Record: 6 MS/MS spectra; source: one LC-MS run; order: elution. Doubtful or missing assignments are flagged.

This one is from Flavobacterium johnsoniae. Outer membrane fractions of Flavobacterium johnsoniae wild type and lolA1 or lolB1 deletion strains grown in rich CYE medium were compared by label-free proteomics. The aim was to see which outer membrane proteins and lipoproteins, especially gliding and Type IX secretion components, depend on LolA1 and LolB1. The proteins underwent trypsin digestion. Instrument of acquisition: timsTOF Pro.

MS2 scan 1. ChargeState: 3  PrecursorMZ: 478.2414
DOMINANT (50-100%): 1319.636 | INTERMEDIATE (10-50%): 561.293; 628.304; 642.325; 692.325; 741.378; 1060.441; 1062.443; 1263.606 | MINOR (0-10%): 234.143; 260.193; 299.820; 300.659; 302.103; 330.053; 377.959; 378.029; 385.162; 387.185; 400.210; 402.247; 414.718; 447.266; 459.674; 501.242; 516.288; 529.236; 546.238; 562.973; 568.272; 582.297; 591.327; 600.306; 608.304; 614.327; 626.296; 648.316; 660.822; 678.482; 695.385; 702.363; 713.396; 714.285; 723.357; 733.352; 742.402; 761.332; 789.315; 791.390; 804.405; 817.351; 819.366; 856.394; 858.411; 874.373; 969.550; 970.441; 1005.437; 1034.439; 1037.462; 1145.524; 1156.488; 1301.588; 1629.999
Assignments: 260.193 y2 +IK, 561.293 y5 +DAD, 692.325 y6 +M, 791.390 y7 +V, 1319.636 y12, 642.325 b6, 741.378 b7 +V, 970.441 b9-NH3, 1156.488 b11-NH3, 614.327 a6
Sequence: LGGREEVMDADIK
Certainty: 0.90
Chemical formula: C59H101N17O22S
Protein match: O-antigen ligase-related domain-containing protein (Fjoh_0291, A5FN97)

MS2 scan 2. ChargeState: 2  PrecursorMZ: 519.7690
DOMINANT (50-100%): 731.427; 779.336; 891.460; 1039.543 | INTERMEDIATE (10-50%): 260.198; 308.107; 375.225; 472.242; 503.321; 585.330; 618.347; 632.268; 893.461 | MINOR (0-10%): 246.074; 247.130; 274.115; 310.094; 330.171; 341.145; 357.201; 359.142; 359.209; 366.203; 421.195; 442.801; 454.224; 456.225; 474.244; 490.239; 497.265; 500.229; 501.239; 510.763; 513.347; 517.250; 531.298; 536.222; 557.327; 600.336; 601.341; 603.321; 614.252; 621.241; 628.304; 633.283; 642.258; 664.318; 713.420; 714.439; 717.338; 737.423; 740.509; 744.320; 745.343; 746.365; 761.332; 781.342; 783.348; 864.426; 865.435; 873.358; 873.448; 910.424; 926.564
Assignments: 260.198 y2 +LK, 375.225 y3 +D, 503.321 y4 +K, 618.347 y5 +D, 731.427 y6 +I, 891.460 y7 +C(cam), 308.107 b2 +FC(cam), 421.195 b3 +I, 536.222 b4 +D, 664.318 b5 +K, 779.336 b6 +D, 600.336 y5-H2O, 713.420 y6-H2O, 873.448 y7-H2O, 761.332 b6-H2O, 510.763 parent-H2O^2, 472.242 IDKD internal
Sequence: FC(cam)IDKDLK
Certainty: 0.99
Chemical formula: C46H75N11O14S
Protein match: Membrane fusion protein, cobalt-zinc-cadmium efflux system (SAMN05444388_10748, A0A1M5QIK6)

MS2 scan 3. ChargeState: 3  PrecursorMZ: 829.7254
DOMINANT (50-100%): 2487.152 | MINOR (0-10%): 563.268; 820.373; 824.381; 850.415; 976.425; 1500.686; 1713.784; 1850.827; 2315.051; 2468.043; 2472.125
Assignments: 850.415 y7, 1713.784 y14, 1850.827 y15 +H, 1500.686 b13, 2487.152 parent
Sequence: TSSFLTHDVFNNHHSESQLMR
Certainty: 0.60

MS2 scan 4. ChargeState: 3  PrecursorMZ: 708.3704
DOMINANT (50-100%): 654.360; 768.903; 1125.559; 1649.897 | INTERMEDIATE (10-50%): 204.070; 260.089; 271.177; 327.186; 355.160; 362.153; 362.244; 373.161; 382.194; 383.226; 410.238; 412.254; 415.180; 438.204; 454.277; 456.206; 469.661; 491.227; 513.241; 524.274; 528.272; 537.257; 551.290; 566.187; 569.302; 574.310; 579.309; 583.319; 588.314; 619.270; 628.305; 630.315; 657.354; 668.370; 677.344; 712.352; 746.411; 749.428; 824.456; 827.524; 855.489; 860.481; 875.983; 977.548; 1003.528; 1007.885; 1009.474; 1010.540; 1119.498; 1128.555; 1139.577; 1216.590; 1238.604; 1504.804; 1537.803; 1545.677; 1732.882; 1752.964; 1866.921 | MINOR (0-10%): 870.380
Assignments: 454.277 y4, 583.319 y5 +E, 654.360 y6 +A, 824.456 y8 +AV, 1010.540 y10 +GE, 1125.559 y11 +D, 768.903 y16^2, 1649.897 y17 +L, 875.983 y18^2 +T, 260.089 b3 +GDS, 355.160 b4-H2O, 456.206 b5-H2O, 569.302 b6-H2O
Sequence: GDSITLGGAILDGEAVAEAHVK
Certainty: 0.90
Chemical formula: C91H151N25O33
Protein match: Helicase HerA-like C-terminal domain-containing protein (Fjoh_0494, A5FMP5)

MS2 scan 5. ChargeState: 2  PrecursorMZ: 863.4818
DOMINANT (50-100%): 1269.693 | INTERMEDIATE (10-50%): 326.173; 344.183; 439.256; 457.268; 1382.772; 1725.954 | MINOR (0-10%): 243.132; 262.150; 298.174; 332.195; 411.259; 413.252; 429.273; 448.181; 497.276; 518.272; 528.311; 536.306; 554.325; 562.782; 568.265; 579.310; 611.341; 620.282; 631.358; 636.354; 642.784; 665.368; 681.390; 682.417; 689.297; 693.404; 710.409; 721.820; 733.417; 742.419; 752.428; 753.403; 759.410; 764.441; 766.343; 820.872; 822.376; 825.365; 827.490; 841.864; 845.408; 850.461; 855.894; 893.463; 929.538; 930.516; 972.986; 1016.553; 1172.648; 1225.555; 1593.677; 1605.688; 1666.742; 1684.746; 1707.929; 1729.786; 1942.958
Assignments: 332.195 y3 +GQK, 518.272 y4 +W, 631.358 y5 +I, 759.410 y6 +Q, 929.538 y8 +AV, 1016.553 y9 +S, 1172.648 y11 +GV, 1269.693 y12 +P, 1382.772 y13 +I, 742.419 y14^2 +T, 243.132 b2 +LE, 344.183 b3 +T, 457.268 b4 +I, 554.325 b5 +P, 611.341 b6 +G, 710.409 b7 +V, 733.417 y14-H2O^2, 326.173 b3-H2O, 439.256 b4-H2O, 536.306 b5-H2O, 850.461 b9-H2O, 429.273 a4, 682.417 a7, 1725.954 parent
Sequence: LETIPGVSAVQIWGQK
Certainty: 0.99
Chemical formula: C79H128N20O23

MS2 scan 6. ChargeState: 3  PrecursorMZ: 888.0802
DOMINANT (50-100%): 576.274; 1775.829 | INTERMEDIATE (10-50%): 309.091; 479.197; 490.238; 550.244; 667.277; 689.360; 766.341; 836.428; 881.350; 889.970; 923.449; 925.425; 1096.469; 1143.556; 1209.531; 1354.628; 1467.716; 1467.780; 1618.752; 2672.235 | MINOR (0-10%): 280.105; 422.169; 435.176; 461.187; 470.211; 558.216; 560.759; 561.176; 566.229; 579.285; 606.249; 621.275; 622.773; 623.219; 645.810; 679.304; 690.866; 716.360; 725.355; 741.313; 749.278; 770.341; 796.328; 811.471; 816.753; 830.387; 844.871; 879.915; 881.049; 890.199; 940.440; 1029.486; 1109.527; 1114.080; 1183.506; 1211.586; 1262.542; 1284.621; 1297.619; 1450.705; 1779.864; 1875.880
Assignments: 679.304 y6, 766.341 y7 +S, 881.350 y8 +D, 1096.469 y10 +SQ, 1209.531 y11 +L, 1029.486 b11, 1143.556 b12 +N
Sequence: VAMAGSVENAVNFYLSQDSESMNAK
Certainty: 0.90
Chemical formula: C112H176N30O41S2
Protein match: ABC transporter related (Fjoh_0325, A5FN59)